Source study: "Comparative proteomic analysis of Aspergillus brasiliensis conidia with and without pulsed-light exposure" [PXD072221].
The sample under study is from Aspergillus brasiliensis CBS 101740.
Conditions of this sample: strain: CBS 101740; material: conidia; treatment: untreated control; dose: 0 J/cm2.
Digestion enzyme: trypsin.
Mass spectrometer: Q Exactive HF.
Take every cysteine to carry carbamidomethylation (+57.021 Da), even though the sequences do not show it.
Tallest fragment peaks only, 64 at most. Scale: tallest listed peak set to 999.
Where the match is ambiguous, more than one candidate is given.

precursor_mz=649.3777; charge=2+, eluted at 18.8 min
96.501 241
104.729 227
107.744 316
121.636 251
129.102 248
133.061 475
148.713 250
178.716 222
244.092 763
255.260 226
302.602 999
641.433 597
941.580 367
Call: DQLTAQPVAVKK, probable
PTMs: none
Elemental formula: C57H100N16O18
Precursor error: +0.5 ppm
Bonds covered: 3 of 11
Species: Aspergillus brasiliensis
Residues the ladder does not order: D1-Q2, T4-Q6, P7-K12
Marked peaks:
y1-18 129.10
b2 244.09
y6 641.43
y9 941.58